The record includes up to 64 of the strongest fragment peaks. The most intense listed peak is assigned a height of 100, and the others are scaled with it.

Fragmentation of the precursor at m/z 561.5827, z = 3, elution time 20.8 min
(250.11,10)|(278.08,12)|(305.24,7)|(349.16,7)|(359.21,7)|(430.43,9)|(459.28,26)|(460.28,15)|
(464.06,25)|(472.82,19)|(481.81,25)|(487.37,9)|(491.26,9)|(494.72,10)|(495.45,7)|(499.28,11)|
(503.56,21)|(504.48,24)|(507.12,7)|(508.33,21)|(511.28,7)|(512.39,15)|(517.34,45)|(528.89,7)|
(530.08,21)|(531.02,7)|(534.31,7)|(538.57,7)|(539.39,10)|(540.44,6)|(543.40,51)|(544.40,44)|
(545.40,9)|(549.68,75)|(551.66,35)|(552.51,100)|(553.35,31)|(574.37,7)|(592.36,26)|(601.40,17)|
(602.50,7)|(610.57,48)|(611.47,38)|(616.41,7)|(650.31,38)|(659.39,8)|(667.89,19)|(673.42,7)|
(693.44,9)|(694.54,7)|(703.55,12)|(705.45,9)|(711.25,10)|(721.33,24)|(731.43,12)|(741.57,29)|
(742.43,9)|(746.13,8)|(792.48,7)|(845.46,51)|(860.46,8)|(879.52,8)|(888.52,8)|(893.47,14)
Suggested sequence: ARSDGTASSEAWDSSR
Confidence in the match: 99%
Molecular formula: C66H103N23O29 | Theoretical neutral mass: 1681.7292 Da | Error: -1.7 ppm | Intensity explained: 26% | Cleavages seen: 7 of 15 | Observed mass: 1681.726 Da | Order not shown by the fragments: A1-G5, T6-A7, S8-E10, S15-R16
Fragment annotation: y3 = 349.16, y4 = 464.06, y5 = 650.31, y6 = 721.33, b5 = 487.37, b7 = 659.39, b10++ = 481.81, b11++ = 517.34, b12++ = 610.57, b13++ = 667.89, b14++ = 711.25, b10-H2O++ = 472.82, b11-H2O++ = 508.33, b12-H2O++ = 601.40

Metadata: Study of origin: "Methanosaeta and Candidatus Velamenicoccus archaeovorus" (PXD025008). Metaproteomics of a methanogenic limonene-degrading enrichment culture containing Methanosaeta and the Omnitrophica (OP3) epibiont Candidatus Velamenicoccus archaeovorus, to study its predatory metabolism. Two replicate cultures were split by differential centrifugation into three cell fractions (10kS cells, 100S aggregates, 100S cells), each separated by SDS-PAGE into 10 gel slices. Recorded for this sample: run type: fraction series; organism: Methanosaeta and Candidatus Velamenicoccus archaeovorus (enrichment culture); material: cells; medium: methanogenic medium with limonene as carbon source; fraction: gel slice 10. The digest was prepared with trypsin. Tandem mass spectra were obtained on LTQ Orbitrap Velos by means of CID fragmentation. Fragments were measured at unit resolution, so match them within 0.5 m/z.